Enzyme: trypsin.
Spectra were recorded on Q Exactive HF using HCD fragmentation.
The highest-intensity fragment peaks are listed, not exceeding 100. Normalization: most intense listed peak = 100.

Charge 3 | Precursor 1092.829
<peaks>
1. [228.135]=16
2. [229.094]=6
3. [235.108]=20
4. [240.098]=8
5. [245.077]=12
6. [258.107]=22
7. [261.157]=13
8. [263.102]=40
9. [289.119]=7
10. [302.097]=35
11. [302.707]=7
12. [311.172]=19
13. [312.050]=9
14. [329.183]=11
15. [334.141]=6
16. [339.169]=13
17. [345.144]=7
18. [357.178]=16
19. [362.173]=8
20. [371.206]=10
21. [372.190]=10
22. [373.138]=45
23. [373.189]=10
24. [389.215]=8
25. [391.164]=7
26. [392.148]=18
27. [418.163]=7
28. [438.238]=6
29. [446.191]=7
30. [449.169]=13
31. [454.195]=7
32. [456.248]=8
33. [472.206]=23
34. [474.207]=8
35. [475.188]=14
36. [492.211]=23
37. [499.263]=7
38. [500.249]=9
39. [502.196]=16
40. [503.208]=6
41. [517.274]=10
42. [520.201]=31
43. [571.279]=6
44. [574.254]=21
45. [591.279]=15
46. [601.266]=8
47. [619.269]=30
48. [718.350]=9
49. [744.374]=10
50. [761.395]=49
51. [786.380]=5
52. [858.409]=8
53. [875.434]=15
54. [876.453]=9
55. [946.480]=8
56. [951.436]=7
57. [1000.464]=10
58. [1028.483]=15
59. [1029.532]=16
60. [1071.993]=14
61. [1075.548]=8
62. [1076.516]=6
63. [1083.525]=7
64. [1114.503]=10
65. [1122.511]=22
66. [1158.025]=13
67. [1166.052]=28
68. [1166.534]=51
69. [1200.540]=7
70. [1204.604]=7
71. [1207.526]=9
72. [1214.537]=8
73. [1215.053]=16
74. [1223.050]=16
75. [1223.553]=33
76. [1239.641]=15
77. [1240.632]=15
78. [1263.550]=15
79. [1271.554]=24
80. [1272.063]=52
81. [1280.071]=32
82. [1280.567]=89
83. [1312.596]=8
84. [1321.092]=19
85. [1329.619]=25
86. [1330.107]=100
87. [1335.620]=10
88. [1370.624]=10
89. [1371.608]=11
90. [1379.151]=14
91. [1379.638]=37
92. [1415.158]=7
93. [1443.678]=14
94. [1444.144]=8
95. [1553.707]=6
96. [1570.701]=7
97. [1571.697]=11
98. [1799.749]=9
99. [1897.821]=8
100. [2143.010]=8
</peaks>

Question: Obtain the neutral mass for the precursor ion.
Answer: 3275.465 Da, obtained as 3 × (m/z − 1.00728).

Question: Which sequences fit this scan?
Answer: FDEGAVVNNSTSGGGWQSEDRHANPFQQNK - 0.99

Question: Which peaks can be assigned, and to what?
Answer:
* 1280.567 = y23^2+ M+1
* 1272.063 = y23-NH3^2+ M+1
* 761.395 = y6
* 373.138 = int DEGA
* 263.102 = b2
* 302.097 = int DEG
* 1223.553 = y22^2+ M+1
* 1280.071 = y23^2+
* 520.201 = b5
* 619.269 = b6
* 1166.052 = y21^2+
* 1329.619 = y24^2+
* 1271.554 = y23-NH3^2+
* 492.211 = a5
* 258.107 = int EGA
* 1122.511 = y20^2+
* 235.108 = a2
* 1321.092 = y24-NH3^2+
* 392.148 = b3
* 357.178 = int EGAV
* 502.196 = b5-H2O
* 228.135 = int GAV
* 1223.050 = y22^2+
* 875.434 = y7
* 1028.483 = y18^2+
* 591.279 = a6
* 1239.641 = y10
* 1071.993 = y19^2+
* 1379.151 = y25^2+
* 449.169 = b4
* 261.157 = y2
* 1371.608 = b26-H2O^2+
* 373.189 = int PFQ
* 372.190 = y3-NH3
* 371.206 = y3-H2O
* 1370.624 = y25-NH3^2+
* 744.374 = y6-NH3
* 517.274 = y4
* 718.350 = b7
* 500.249 = y4-NH3
* 858.409 = y7-NH3
* 601.266 = b6-H2O
* 946.480 = y8
* 389.215 = y3
* 2143.010 = y19
* 240.098 = int EGA-H2O
* 1214.537 = y22-NH3^2+
* 499.263 = y4-H2O
* 1083.525 = y9
* 345.144 = int QSE
* 1553.707 = y13-NH3

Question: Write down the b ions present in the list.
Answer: b2, b3, b4, b5, b6 and b7.

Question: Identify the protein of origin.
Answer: Galectin (lec-6, Q9N384, Caenorhabditis elegans), residues 65 to 94 (shared; other genes: 1).

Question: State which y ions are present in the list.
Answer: y2, y3, y4, y6, y7, y8, y9, y10, y18, y19, y20, y21, y22, y23, y24 and y25.

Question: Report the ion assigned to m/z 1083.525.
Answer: The ion at m/z 1083.525 is y9, corresponding to the last 9 residues (HANPFQQNK), charge 1+.